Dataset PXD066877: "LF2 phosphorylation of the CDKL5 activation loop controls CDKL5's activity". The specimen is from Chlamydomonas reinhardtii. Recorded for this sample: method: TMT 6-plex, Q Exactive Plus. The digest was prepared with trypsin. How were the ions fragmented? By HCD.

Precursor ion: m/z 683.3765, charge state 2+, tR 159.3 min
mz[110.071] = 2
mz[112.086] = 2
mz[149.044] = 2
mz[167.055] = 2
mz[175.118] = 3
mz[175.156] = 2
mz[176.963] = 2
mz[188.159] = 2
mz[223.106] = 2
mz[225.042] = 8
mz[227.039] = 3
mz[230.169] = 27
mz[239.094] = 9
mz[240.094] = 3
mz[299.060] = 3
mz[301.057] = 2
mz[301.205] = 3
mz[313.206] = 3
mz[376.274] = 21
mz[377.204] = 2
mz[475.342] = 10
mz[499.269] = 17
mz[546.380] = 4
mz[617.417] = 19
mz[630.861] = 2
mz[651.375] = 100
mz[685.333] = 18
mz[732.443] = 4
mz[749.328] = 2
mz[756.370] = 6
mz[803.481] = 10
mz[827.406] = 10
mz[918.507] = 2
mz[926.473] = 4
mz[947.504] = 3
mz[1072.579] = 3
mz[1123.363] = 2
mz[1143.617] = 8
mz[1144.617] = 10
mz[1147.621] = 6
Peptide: (+229.16)-M(+15.99)ADADAAVK(+229.16)
Certainty: 99%
Elemental formula: C52[13C]8H102N12[15N]2O19S
Matched intensity: 75%
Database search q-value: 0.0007
Species: Chlamydomonas reinhardtii
Stretches of unproven order: none
Labelled peaks: 651.38 [parent-CH4SO++]; 230.17 [intact tag]; 376.27 [y1+]; 617.42 [y4+]; 685.33 [b5-CH4SO+]; 499.27 [b3-CH4SO+]; 827.41 [b7-CH4SO+]; 803.48 [y6+]; 475.34 [y2+]; 756.37 [b6-CH4SO+]; 732.44 [y5+]; 546.38 [y3+]; 926.47 [b8-CH4SO+]; 377.20 [b1+]; 918.51 [y7+]; 749.33 [b5+]